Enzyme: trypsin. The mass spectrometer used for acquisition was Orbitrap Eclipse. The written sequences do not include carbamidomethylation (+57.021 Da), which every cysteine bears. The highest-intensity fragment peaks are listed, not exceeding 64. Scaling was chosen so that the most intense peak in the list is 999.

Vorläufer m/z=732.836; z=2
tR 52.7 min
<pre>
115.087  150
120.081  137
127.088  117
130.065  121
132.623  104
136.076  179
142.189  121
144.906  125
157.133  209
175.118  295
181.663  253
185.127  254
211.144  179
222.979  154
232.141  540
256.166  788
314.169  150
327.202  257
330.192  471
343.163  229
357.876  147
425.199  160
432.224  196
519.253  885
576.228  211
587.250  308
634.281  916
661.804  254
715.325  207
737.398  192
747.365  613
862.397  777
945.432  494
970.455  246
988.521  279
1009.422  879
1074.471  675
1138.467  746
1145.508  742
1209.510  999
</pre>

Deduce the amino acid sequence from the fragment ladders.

With m/z 732.836 and charge 2+, the precursor has a neutral mass of 1463.657 Da.

y ions in order from the C-terminus, measured from water plus a proton (19.018):
y1 175.118: +156.100 = R
y2 232.141: +57.023 = G
y4 432.224: +200.083 = tentatively A + E, order unknown
y5 519.253: +87.029 = S
y6 634.281: +115.028 = D
y7 747.365: +113.084 = L/I
y8 862.397: +115.032 = D
y9 1009.422: +147.025 = M(+15.99)
y10 1138.467: +129.045 = E
y11 1209.510: +71.043 = A
Interval from the last y ion to the full peptide (MH+): 255.15 = tentatively R + V, order unknown

b series | from N-terminus | start H+ (1.007):
b? 256.166: +255.159 = tentatively R + V, order unknown
b? 327.202: +71.036 = A

Reading, N- to C-terminus: [gap 255.159]AEM(+15.99)DLDS[gap 200.083]GR (unresolved stretches are given as masses). Leu and Ile weigh the same, so both are written L.

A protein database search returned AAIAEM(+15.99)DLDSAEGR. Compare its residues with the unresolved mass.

Gap 255.159 -> AAI (255.158)
Gap 200.083 -> AE (200.080)
The peptide's calculated mass is 1463.656 Da.

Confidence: 0.99
Peak identities:
* 115.087 = a2
* 157.133 = int(AI-CO)
* 175.118 = y1
* 185.127 = int(AI)
* 232.141 = y2
* 256.166 = b3
* 327.202 = b4
* 432.224 = y4
* 519.253 = y5
* 634.281 = y6
* 661.804 = y12++
* 747.365 = y7
* 862.397 = y8
* 945.432 = y9-CH4SO
* 1009.422 = y9
* 1074.471 = y10-CH4SO
* 1138.467 = y10
* 1145.508 = y11-CH4SO
* 1209.510 = y11